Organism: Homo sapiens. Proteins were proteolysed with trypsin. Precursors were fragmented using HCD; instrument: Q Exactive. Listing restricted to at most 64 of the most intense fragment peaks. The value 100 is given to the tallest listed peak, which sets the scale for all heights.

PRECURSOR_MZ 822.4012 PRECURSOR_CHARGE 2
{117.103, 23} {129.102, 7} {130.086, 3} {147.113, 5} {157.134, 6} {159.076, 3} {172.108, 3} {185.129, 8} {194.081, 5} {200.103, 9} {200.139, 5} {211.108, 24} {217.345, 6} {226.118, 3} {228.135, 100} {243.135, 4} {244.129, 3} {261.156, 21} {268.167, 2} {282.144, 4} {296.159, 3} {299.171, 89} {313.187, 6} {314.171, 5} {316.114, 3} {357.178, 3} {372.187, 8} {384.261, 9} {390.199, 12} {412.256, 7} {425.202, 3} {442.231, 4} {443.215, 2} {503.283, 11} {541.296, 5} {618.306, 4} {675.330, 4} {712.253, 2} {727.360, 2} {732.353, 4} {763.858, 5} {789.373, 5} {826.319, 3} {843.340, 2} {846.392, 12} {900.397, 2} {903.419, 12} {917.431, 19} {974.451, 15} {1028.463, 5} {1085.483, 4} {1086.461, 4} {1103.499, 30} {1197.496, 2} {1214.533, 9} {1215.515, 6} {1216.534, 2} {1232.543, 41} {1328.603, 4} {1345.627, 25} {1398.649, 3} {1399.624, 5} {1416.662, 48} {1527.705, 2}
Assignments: 129.10 (y1-H2O), 130.09 (y1-NH3), 147.11 (y1), 157.13 (int(AL-CO)), 172.11 (int(QA-CO)), 185.13 (int(AL)), 200.10 (int(QA)), 200.14 (a2), 211.11 (b2-NH3), 228.14 (b2), 243.14 (int(LE)), 244.13 (y2-NH3), 261.16 (y2), 282.14 (b3-NH3), 296.16 (int(ALE-H2O)), 299.17 (b3), 313.19 (int(QAL)), 314.17 (int(ALE)), 316.11 (int(EE(cam))), 357.18 (int(LEN)), 372.19 (y3-H2O), 384.26 (a4), 390.20 (y3), 412.26 (b4), 442.23 (int(QALE)), 503.28 (y4), 541.30 (b5), 618.31 (y5), 727.36 (b6), 732.35 (y6), 763.86 (y13-H2O²⁺), 846.39 (y7), 917.43 (y8), 1085.48 (y9-H2O), 1086.46 (y9-NH3), 1103.50 (y9), 1214.53 (y10-H2O), 1215.52 (y10-NH3), 1232.54 (y10), 1328.60 (y11-NH3), 1345.63 (y11), 1398.65 (y12-H2O), 1399.62 (y12-NH3), 1416.66 (y12), 1527.71 (y13-NH3)
Leading candidate: VQALEE(cam)ANNDLENK
Confidence: medium
Lower-ranked matches: VQALEEANND(cam)LENK - very low
These differ only in where the modification sits.